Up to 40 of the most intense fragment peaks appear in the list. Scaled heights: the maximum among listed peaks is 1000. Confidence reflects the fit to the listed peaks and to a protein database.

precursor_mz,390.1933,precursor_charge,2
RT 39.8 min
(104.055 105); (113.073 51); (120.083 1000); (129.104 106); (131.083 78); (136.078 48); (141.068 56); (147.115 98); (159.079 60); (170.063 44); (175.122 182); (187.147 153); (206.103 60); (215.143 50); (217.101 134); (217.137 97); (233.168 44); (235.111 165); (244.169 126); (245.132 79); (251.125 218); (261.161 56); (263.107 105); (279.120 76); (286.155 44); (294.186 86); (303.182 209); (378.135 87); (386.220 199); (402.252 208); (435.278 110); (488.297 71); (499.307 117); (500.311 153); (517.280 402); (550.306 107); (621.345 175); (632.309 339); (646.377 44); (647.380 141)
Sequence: FDDVAGR
P(correct): 98%
Alternatives: none
Mods: none | Formula: C33H50N10O12 | Calculated mass: 778.3610 Da | Precursor mass error: +14.2 ppm | Cleavages seen: 5 of 6 | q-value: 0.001 | Source protein: Large ribosomal subunit protein bL17 (rplQ, A0A1D2LJE7) | Protein positions: 99-105 | Specificity: one end was not made by the enzyme | Residues the ladder does not order: A5-G6
Ions assigned: 175.122 = y1, 303.182 = y3, 402.252 = y4, 517.280 = y5, 632.309 = y6, 263.107 = b2, 378.135 = b3, 286.155 = y3-NH3, 235.111 = a2, 120.083 = imm(F)

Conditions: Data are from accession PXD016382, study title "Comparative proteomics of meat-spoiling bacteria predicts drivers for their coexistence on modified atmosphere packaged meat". Sample conditions: material: bacterial cells; medium: meat simulation medium; time: exponential growth phase. Digestion was done with trypsin. Acquired on Q Exactive HF-X with HCD.